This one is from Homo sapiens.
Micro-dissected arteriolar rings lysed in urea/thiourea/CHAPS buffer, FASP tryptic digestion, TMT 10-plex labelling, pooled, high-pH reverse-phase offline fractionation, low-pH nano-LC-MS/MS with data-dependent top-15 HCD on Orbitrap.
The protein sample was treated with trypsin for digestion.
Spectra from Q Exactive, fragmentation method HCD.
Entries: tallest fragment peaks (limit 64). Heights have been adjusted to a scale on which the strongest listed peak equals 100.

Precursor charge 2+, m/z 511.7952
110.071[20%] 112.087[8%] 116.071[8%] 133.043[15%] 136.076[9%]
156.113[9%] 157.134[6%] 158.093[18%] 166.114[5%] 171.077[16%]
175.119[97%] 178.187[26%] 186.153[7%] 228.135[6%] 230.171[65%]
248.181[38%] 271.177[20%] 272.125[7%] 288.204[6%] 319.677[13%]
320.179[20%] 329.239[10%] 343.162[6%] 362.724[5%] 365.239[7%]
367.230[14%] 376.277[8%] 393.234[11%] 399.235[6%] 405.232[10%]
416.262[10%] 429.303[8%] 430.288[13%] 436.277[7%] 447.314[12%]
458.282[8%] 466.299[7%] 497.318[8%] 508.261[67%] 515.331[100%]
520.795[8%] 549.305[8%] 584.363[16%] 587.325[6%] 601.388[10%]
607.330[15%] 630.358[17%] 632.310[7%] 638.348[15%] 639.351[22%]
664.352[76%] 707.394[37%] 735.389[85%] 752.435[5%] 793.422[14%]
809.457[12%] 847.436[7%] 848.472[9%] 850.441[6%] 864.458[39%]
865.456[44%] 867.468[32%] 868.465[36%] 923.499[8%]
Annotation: 175.119 y1 | 288.204 y2 | 416.262 y4 | 515.331 y5 | 630.358 y6 | 393.234 b1 | 508.261 b2 | 607.330 b3 | 664.352 b4 | 735.389 b5 | 848.472 b6 | 158.093 y1-NH3 | 271.177 y2-NH3 | 399.235 y4-NH3 | 365.239 a1 | 707.394 a5 | 228.135 int. VGA | 272.125 int. DVG | 343.162 int. DVGA | 112.087 R-NH3 immonium | 136.076 Y immonium | 230.171 intact tag
Ranked matches: {"[TMT6plex]-YDVGAIR": 0.99}
Calculated mass: 1021.5759 Da
Matched intensity: 54%
Bonds covered: 6 of 6
Order taken from the database: none